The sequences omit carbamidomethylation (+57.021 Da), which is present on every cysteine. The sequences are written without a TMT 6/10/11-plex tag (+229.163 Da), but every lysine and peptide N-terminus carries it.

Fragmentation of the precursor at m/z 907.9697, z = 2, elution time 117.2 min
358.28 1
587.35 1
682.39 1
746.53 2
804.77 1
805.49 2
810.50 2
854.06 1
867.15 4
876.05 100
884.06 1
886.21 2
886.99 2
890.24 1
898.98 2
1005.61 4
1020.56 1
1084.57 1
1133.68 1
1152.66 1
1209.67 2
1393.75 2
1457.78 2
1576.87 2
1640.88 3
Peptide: QTM(+15.99)GFPLLTYQDR, 0.90
Mods: oxidation on M3 | Elemental formula: C78[13C]4H128N19[15N]O24S | Theoretical neutral mass: 1813.9236 Da | Precursor mass error: +0.7 ppm | Explained intensity: 10% | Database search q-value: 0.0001 | Species: Homo sapiens | Residues whose order the peaks leave open: T2-F5, P6-L7, T9-D12
Marked peaks:
m/z 358.28: b1
m/z 682.39: y5
m/z 810.50: b5
m/z 1005.61: y8
m/z 1020.56: b7
m/z 1133.68: b8
m/z 1640.88: b12

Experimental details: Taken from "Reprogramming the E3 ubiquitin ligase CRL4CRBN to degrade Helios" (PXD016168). The sample analysed here came from Homo sapiens. Experimental condition: run type: fraction series; strain: Jurkat; material: cells; health: T-cell acute lymphoblastic leukemia cell line; time: 4 hours; tmt channels: vehicle (DMSO) x3, ALV1 1 µM, ALV2 1 µM; fraction: 10. enzyme=trypsin. Acquisition details: instrument Orbitrap Fusion Lumos, fragmentation CID. MS2 resolution: low (0.5 m/z tolerance).